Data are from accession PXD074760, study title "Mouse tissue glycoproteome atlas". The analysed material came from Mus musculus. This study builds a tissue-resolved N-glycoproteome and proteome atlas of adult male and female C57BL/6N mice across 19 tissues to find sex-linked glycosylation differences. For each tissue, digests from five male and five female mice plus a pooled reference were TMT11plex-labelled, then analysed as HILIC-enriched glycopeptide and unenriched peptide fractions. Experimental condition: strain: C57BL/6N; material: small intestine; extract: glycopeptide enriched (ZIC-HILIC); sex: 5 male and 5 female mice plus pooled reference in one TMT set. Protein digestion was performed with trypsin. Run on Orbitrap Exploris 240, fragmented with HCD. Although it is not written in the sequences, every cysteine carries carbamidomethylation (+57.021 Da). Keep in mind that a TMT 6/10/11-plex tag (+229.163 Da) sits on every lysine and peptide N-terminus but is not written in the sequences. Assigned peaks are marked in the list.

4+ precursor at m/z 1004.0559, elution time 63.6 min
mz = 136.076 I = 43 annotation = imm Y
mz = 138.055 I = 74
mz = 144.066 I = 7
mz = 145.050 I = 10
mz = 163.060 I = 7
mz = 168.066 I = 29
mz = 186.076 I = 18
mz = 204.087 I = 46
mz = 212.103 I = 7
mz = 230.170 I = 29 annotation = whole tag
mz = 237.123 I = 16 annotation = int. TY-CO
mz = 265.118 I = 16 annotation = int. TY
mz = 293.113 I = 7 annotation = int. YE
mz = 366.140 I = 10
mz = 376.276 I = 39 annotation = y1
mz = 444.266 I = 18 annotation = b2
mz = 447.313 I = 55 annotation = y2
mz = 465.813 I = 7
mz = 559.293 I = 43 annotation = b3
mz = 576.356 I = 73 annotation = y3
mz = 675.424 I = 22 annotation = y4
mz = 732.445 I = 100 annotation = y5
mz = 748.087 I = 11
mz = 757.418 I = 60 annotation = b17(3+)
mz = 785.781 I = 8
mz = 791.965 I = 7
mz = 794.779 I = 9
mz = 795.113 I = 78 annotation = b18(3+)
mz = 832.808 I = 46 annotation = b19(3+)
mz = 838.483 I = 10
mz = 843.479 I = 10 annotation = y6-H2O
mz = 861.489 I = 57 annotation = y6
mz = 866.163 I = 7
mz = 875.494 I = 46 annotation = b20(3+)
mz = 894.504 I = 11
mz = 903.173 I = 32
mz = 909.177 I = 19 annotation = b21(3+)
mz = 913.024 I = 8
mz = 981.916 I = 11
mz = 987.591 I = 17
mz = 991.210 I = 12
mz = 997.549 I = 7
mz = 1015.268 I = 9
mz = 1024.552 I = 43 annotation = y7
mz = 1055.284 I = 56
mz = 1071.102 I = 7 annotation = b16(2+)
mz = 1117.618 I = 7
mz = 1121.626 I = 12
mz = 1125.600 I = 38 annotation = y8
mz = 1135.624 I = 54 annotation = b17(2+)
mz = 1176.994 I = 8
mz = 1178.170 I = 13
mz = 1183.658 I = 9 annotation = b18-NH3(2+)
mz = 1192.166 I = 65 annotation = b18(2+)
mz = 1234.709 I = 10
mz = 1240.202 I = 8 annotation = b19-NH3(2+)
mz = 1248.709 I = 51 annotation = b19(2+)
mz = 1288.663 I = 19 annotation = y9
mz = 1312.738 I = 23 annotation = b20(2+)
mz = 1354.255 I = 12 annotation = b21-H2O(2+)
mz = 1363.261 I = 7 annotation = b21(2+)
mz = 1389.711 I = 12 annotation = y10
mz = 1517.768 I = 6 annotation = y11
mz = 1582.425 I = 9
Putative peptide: VDN[Deamidated]GKELIAVREVSGNELIQTYTYEGVEAK
Estimated confidence: high
Chemical formula: C169[13C]12H293N40[15N]3O58
Matched intensity: 70%
Backbone bonds with an ion: 16 of 29
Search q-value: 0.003
Protein's organism: Mus musculus
Neutral mass: 4012.194 Da
Order not shown by the fragments: V1-D2, G4-N16